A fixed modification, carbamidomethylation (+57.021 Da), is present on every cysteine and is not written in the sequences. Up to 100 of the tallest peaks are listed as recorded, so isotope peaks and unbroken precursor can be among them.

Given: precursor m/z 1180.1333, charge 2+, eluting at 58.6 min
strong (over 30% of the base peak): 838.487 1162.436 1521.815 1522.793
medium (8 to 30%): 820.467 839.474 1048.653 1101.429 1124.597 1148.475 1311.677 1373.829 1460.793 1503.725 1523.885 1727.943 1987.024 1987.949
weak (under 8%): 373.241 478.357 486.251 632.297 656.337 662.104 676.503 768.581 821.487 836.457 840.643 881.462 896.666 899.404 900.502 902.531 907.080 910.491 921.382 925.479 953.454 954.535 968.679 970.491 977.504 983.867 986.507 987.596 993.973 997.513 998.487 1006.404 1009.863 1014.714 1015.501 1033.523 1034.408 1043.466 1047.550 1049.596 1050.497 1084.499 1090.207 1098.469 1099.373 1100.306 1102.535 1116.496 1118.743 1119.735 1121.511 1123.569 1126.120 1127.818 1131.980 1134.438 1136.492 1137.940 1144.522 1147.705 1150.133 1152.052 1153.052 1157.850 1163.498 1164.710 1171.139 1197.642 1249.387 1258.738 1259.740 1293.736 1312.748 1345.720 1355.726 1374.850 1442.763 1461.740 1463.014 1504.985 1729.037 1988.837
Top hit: LIASSCPGLSDPLPLPPGTLPLGS
Confidence: fair
Competing matches: none found
Neutral mass: 2358.252 Da
Assigned peaks:
1258.738,y13+
1460.793,y15+
1727.943,y18+
632.297,b6+
986.507,b10+
1311.677,b13+
1521.815,b15+
1987.024,b20+
820.467,y9-H2O+
1355.726,y14-H2O+
1442.763,y15-H2O+
881.462,b9-H2O+
1171.139,prec-H2O++
1259.740,y13+ isotope

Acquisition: Recorded for this sample: run type: standard; material: synthetic tryptic peptide pool. Spectra were recorded on Orbitrap Fusion ETD using CID fragmentation. Material: synthetic peptides.